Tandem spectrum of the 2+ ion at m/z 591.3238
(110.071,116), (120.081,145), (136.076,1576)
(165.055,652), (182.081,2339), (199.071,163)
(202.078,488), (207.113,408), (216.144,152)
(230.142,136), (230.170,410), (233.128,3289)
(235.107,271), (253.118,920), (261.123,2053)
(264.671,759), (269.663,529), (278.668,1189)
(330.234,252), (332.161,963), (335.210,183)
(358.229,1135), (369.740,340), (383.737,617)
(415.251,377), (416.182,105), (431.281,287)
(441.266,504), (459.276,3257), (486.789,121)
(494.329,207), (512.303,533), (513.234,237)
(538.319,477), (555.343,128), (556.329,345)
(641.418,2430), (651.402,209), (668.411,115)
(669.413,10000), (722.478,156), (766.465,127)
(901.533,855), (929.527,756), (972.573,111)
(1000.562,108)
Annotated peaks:
182.08 y(1) +Y
253.12 y(2) +A
416.18 y(3) +Y
513.23 y(4) +P
358.23 b(1) +(tmt)-Q
459.28 b(2) +T
556.33 b(3) +P
669.41 b(4) +L
766.47 b(5) +P
929.53 b(6) +Y
1000.56 b(7) +A
235.11 y(2)-H2O
441.27 b(2)-H2O
538.32 b(3)-H2O
651.40 b(4)-H2O
330.23 a(1)
431.28 a(2)
641.42 a(4)
901.53 a(6)
972.57 a(7)
233.13 internal-PY-CO
261.12 internal-PY
332.16 internal-PYA
136.08 imm Y
230.17 whole tag
Shortlist:
* (tmt)-QTPLPYAY, probability 99%
Modifications: a TMT 6/10/11-plex tag on the N-terminus
Mass error: -0.1 ppm
Matched intensity: 81%
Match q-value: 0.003
Observed mass: 1180.633 Da
Cleavage: one end was not made by the enzyme
Order not shown by the fragments: none

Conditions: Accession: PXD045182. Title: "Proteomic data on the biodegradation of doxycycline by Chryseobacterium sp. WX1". Organism of origin: Chryseobacterium sp. P567. Sample details: strain: WX1; material: cells; time: 24 h; medium: doxycycline degradation medium. Cleaved with trypsin. How were the spectra acquired? On Orbitrap Exploris 480, using HCD.